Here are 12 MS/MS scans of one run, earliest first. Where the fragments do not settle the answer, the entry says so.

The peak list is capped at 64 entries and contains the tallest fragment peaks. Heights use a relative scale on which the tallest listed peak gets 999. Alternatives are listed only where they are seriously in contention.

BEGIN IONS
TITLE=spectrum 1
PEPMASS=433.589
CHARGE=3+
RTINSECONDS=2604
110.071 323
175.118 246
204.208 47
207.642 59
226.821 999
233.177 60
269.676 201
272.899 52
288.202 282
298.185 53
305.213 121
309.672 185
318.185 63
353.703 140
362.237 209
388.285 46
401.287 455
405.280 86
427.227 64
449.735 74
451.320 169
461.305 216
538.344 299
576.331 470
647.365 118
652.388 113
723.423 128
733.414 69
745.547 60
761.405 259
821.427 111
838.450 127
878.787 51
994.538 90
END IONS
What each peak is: 110.071 -> immonium H, 175.118 -> y1, 269.676 -> y4²⁺, 288.202 -> y2, 305.213 -> tag ion, 318.185 -> y5-NH3²⁺, 353.703 -> y6-NH3²⁺, 362.237 -> b1, 401.287 -> y3, 449.735 -> b6²⁺, 461.305 -> b2, 538.344 -> y4, 576.331 -> b3, 647.365 -> b4, 652.388 -> y5, 723.423 -> y6, 733.414 -> a5, 761.405 -> b5, 821.427 -> y7-NH3, 838.450 -> y7
Peptide: [TMTpro]-GVN[Deamidated]ANHIIR
Certainty: confident, 99%
PTMs: a TMTpro tag on the N-terminus and deamidation on N3

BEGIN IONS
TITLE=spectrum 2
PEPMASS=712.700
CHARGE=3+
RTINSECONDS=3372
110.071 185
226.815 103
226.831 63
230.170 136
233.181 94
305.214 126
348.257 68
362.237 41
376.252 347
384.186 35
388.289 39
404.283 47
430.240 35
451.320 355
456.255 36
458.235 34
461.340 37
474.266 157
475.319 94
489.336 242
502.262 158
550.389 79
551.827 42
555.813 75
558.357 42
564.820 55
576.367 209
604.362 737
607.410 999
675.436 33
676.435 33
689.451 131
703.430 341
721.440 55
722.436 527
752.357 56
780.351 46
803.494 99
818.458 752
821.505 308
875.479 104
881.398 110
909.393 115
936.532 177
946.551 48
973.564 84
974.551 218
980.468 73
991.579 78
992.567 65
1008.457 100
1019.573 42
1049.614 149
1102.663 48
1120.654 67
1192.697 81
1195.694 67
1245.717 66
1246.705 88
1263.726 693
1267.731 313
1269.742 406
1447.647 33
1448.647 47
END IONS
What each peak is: 110.071 -> immonium H, 305.214 -> tag ion, 362.237 -> b1, 384.186 -> y3-NH3, 475.319 -> b2, 502.262 -> y4, 555.813 -> b8-H2O²⁺, 558.357 -> b3-H2O, 564.820 -> b8²⁺, 576.367 -> b3, 689.451 -> b4, 780.351 -> y6, 803.494 -> b5, 909.393 -> y7, 973.564 -> b7-H2O, 974.551 -> b7-NH3, 991.579 -> b7, 1008.457 -> y8, 1447.647 -> y12, 1448.647 -> y12 iso1
Peptide: [TMTpro]-GITINTSHVEYDTPT[Formyl]R
Certainty: leaning, 75%
Other contenders: [TMTpro]-GITINTSHVEYDT[Formyl]PTR, doubtful, 10%
These differ only in where the modification sits.

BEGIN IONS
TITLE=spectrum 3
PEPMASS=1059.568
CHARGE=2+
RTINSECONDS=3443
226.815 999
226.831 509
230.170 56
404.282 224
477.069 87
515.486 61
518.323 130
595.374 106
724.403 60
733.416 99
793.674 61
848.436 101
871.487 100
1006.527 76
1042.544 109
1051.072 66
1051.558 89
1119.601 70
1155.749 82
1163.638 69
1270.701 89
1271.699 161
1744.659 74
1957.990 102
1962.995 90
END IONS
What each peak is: 404.282 -> b1, 518.323 -> b2, 595.374 -> y3, 724.403 -> y4, 733.416 -> b4, 848.436 -> b5, 871.487 -> y5, 1006.527 -> b7, 1051.072 -> parent-NH3²⁺, 1119.601 -> b8, 1270.701 -> y9
Peptide: [TMTpro]-VNQSN[Deamidated]GTIQFESGK[TMTpro]
Certainty: confident, 98%
PTMs: a TMTpro tag on the N-terminus, deamidation on N5 and a TMTpro tag on K14

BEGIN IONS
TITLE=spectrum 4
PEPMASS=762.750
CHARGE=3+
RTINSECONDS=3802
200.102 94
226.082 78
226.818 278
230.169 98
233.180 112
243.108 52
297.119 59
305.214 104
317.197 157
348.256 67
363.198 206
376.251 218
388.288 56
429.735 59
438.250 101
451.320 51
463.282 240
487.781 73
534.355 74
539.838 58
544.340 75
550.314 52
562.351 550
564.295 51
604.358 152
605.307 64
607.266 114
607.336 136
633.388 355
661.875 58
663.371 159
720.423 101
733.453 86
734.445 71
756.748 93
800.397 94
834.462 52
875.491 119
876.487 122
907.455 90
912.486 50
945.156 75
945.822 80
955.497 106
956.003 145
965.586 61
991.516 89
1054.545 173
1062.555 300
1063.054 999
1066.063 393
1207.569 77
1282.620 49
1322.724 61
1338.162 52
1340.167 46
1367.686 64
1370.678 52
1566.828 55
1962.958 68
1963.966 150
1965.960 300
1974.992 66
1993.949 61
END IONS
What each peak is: 305.214 -> tag ion, 348.256 -> a1, 376.251 -> b1, 463.282 -> b2, 539.838 -> y6²⁺, 550.314 -> b3, 604.358 -> y7²⁺, 607.336 -> b4, 661.875 -> y8²⁺, 720.423 -> b5, 756.748 -> parent-NH3³⁺, 834.462 -> b6, 955.497 -> y14²⁺, 956.003 -> y14²⁺ iso1, 965.586 -> y5, 1207.569 -> b9
Peptide: [TMTpro]-ASSGLNEDEIQK[TMTpro]MVR as its M+1 isotope
Certainty: confident, 99%
PTMs: a TMTpro tag on the N-terminus and a TMTpro tag on K12

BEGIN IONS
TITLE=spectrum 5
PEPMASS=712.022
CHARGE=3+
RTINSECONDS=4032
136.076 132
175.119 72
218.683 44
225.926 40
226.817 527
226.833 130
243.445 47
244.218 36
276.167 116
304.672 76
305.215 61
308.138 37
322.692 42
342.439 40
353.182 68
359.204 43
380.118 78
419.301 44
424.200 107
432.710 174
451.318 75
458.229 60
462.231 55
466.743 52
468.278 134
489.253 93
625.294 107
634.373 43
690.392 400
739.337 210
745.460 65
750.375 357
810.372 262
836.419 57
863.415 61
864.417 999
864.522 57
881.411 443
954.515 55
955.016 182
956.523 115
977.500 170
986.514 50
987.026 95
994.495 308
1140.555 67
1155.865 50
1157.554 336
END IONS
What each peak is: 136.076 -> immonium Y, 175.119 -> y1, 276.167 -> y2, 305.215 -> tag ion, 462.231 -> y4, 468.278 -> b1, 625.294 -> y5, 739.337 -> y6, 750.375 -> b4, 810.372 -> y7, 836.419 -> a5, 864.417 -> b5, 881.411 -> y8, 977.500 -> b6, 994.495 -> y9, 1140.555 -> b7, 1157.554 -> y10
Peptide: [TMTpro]-YD[Dehydrated]ANNIYLAANYGETR
Certainty: fairly confident, 85%
PTMs: a TMTpro tag on the N-terminus and dehydration on D2

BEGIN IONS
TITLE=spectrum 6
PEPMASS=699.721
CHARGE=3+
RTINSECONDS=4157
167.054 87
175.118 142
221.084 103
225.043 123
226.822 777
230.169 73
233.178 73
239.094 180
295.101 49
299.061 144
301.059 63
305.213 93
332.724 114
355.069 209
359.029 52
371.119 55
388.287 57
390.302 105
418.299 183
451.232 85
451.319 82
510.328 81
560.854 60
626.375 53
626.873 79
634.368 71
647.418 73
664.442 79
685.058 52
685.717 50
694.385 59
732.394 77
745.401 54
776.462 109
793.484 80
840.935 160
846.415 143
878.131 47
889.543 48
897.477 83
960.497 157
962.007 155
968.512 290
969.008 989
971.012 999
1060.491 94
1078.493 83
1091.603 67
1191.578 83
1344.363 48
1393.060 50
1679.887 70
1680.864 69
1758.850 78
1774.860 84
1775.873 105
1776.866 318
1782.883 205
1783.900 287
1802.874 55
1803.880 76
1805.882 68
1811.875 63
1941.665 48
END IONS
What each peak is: 175.118 -> y1, 305.213 -> tag ion, 332.724 -> y3²⁺, 390.302 -> a1, 418.299 -> b1, 510.328 -> y6²⁺, 560.854 -> y7²⁺, 626.375 -> y8²⁺, 626.873 -> y8²⁺ iso1, 634.368 -> b3, 647.418 -> y3-NH3, 664.442 -> y3, 732.394 -> y10²⁺, 776.462 -> y4-NH3, 793.484 -> y4, 846.415 -> b5, 889.543 -> y5-NH3, 962.007 -> b12²⁺, 1060.491 -> b7-H2O, 1078.493 -> b7, 1191.578 -> b8, 1679.887 -> y12
Peptide: [TMTpro]-LTDD[Dehydrated]DMTIIEGK[TMTpro]R
Certainty: tentative, 45%
Other contenders: [TMTpro]-LTDDD[Dehydrated]MTIIEGK[TMTpro]R, tentative, 45%
These differ only in where the modification sits.

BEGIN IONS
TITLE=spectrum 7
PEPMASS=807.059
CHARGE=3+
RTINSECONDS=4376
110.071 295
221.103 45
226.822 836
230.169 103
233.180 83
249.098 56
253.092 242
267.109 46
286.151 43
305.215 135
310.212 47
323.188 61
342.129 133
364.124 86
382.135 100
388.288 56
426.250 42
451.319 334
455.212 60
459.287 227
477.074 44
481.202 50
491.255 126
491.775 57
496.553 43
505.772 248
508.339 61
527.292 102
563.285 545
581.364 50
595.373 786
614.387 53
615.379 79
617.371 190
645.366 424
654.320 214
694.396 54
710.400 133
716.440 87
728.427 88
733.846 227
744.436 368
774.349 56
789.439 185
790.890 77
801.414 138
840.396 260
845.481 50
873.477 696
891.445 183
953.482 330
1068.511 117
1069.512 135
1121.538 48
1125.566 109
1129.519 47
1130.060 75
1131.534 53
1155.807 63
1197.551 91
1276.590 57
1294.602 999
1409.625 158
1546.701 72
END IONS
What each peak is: 110.071 -> immonium H, 249.098 -> EH-H2O internal, 253.092 -> HD internal, 267.109 -> EH internal, 286.151 -> y2-NH3, 305.215 -> tag ion, 342.129 -> DPE internal, 364.124 -> EHD-H2O internal, 382.135 -> EHD internal, 455.212 -> PEDI internal, 459.287 -> b2, 481.202 -> VEHD internal, 491.255 -> y4, 505.772 -> b6²⁺, 563.285 -> b7²⁺, 617.371 -> a3, 645.366 -> b3, 654.320 -> y5, 716.440 -> a4, 733.846 -> b10²⁺, 744.436 -> b4, 840.396 -> y6, 845.481 -> a5, 873.477 -> b5, 953.482 -> y7, 1068.511 -> y8, 1069.512 -> y8 iso1, 1125.566 -> b7, 1197.551 -> y9, 1276.590 -> y10-H2O, 1294.602 -> y10, 1409.625 -> y11, 1546.701 -> y12
Peptide: [TMTpro]-PGWVEHDPEDIWYSTQR
Certainty: confident, 99%
PTMs: a TMTpro tag on the N-terminus

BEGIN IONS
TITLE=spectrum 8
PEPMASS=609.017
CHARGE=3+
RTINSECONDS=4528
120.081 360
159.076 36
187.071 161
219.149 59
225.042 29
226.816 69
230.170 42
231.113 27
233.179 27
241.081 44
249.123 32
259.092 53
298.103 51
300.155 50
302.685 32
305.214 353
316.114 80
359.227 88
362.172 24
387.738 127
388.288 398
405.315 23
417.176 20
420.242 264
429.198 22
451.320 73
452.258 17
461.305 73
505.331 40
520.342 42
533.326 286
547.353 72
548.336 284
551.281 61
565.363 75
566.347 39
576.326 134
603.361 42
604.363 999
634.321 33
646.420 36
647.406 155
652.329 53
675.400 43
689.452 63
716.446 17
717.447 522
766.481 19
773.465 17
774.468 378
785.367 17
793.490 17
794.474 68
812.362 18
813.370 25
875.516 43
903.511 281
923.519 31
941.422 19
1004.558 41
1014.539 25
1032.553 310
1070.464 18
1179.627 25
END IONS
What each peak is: none
Peptide: unidentified

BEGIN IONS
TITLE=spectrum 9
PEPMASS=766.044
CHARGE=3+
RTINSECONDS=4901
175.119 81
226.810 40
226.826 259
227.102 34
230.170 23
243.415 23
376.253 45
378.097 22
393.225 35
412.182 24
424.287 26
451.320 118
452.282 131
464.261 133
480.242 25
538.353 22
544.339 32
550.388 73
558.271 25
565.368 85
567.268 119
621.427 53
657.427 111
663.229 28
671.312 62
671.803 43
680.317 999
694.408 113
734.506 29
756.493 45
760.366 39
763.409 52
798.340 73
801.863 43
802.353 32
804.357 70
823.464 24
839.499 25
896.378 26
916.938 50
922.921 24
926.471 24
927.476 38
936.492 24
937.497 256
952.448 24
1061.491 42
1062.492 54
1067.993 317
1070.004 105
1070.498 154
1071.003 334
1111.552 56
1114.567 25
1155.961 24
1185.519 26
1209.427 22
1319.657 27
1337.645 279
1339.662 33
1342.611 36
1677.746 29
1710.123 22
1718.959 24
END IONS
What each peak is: 175.119 -> y1, 393.225 -> y3, 424.287 -> a1, 452.282 -> b1, 464.261 -> y4, 565.368 -> b2, 671.312 -> y12-H2O²⁺, 671.803 -> y12-NH3²⁺, 680.317 -> y12²⁺, 694.408 -> b3, 760.366 -> parent-NH3³⁺, 763.409 -> y7, 801.863 -> y14²⁺, 922.921 -> y16²⁺, 926.471 -> y8, 937.497 -> b5, 1111.552 -> y10, 1342.611 -> y12-NH3
Peptide: [TMTpro]-FIEQDPEGQYGLEAAFR and a sodium ion in place of a proton (+21.982 Da), position not fixed by the fragments
Certainty: fairly confident, 90%

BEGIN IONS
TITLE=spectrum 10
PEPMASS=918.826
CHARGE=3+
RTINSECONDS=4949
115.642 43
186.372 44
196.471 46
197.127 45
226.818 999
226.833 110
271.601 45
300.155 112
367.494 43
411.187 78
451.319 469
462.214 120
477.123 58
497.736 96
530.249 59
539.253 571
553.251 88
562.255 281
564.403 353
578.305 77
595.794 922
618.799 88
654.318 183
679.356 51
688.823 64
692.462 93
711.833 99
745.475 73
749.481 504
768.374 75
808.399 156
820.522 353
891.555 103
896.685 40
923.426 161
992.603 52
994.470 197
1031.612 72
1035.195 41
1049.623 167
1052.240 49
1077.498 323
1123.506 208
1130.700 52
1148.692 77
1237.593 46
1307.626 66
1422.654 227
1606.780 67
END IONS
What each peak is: 300.155 -> IAD internal, 451.319 -> y1, 564.403 -> y2, 578.305 -> b3, 679.356 -> b4, 692.462 -> y3, 749.481 -> y4, 808.399 -> b5, 820.522 -> y5, 891.555 -> y6, 923.426 -> b6, 992.603 -> y7, 994.470 -> b7, 1031.612 -> y8-H2O, 1049.623 -> y8, 1123.506 -> b8, 1148.692 -> y9, 1307.626 -> b10, 1422.654 -> b11, 1606.780 -> b13
Peptide: [TMTpro]-SGETEDAT[Formyl]IADLAVGTAAGQIK[TMTpro]
Certainty: fairly confident, 90%
PTMs: a TMTpro tag on the N-terminus, formylation on T8 and a TMTpro tag on K22

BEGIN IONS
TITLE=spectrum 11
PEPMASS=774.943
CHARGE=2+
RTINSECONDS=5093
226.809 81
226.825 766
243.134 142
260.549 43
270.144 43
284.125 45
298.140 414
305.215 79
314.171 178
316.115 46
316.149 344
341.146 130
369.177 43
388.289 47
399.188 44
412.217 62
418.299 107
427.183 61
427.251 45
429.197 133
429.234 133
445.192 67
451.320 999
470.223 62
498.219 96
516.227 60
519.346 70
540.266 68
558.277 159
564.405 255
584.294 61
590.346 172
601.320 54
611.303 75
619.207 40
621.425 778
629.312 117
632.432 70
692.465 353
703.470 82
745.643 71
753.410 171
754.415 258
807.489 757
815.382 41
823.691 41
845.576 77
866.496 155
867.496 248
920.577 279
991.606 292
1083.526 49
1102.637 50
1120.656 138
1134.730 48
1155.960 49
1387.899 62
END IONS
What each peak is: 243.134 -> LE internal, 298.140 -> b3-H2O, 305.215 -> tag ion, 314.171 -> LEA internal, 316.149 -> b3, 429.197 -> EAID internal, 429.234 -> b4, 451.320 -> y1, 540.266 -> b5-H2O, 558.277 -> b5, 564.405 -> y2, 601.320 -> a6, 611.303 -> b6-H2O, 621.425 -> y3, 629.312 -> b6, 692.465 -> y4, 807.489 -> y5, 920.577 -> y6, 991.606 -> y7, 1102.637 -> y8-H2O, 1120.656 -> y8
Peptide: DSILEAIDAGIK[TMTpro]
Certainty: confident, 99%
PTMs: a TMTpro tag on K12

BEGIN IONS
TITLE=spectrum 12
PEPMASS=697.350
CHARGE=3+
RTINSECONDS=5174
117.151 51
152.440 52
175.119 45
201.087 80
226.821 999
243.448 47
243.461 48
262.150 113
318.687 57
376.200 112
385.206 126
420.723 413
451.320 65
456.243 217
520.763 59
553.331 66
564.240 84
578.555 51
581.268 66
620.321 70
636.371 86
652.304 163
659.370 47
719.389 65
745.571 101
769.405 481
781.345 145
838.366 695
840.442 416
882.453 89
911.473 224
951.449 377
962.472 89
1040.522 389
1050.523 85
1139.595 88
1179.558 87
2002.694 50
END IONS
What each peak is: 175.119 -> y1, 201.087 -> AE internal, 262.150 -> y2, 553.331 -> b2, 564.240 -> y4-NH3, 581.268 -> y4, 636.371 -> b3-H2O, 652.304 -> y5, 769.405 -> b4, 781.345 -> y6, 838.366 -> y7, 840.442 -> b5, 911.473 -> b6, 951.449 -> y8, 1040.522 -> b7, 1050.523 -> y9, 1139.595 -> b8, 1179.558 -> y10
Peptide: [TMTpro]-TFTDAAEVIGEAW[Trp->Kynurenin]ESR
Certainty: fairly confident, 85%
PTMs: a TMTpro tag on the N-terminus and oxidation to kynurenine on W13

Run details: The proteins were cleaved with trypsin. For these measurements the instrument was Orbitrap Fusion Lumos.